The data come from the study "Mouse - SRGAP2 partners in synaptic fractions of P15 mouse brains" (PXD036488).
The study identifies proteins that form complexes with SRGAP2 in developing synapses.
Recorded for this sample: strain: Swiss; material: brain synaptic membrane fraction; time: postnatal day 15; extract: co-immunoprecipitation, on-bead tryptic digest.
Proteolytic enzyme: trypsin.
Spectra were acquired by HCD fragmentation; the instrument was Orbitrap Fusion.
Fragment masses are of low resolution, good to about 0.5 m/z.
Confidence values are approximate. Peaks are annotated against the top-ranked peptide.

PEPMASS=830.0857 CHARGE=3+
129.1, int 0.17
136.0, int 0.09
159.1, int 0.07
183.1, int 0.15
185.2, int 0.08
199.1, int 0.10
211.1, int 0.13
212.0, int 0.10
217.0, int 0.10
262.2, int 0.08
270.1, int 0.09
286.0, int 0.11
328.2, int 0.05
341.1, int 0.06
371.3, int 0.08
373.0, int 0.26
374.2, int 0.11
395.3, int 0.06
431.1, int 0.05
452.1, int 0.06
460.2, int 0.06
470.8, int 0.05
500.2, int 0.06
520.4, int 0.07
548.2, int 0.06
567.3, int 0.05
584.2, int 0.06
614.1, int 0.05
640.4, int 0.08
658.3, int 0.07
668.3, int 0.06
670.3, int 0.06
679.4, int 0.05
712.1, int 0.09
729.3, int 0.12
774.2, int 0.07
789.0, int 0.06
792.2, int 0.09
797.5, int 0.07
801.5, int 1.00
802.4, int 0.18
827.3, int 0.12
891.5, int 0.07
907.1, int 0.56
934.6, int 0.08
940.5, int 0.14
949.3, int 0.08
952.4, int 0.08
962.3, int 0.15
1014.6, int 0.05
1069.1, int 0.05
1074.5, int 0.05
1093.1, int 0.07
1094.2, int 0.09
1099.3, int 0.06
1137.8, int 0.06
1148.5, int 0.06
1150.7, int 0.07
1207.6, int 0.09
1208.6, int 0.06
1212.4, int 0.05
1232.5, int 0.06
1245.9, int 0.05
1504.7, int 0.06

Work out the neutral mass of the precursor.
It comes to 2487.235 Da, via (m/z − 1.00728) × 3.

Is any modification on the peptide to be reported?
No modifications to list.

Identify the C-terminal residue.
Residue: lysine (K).

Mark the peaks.
- y3, 371.3
- y4, 500.2
- y6, 712.1
- y7, 827.3
- y8, 940.5
- y8^2, 470.8
- y10, 1150.7
- y11, 1207.6
- y14, 1504.7
- y15^2, 801.5
- y17^2, 907.1
- y20^2, 1093.1
- y20^3, 729.3
- b2, 217.0
- b5, 548.2
- y1-H2O, 129.1
- b2-H2O, 199.1
- b3-H2O, 286.0
- b6-H2O, 658.3
- a4, 373.0
- y18-H2O^2 or y18-NH3^2, 962.3
- y11 isotope, 1208.6

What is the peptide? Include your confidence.
DTSPFQPNPPAEGPIIDVLEHSK
Chance of being right: 99%
Other candidates: none

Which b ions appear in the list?
b2 and b5.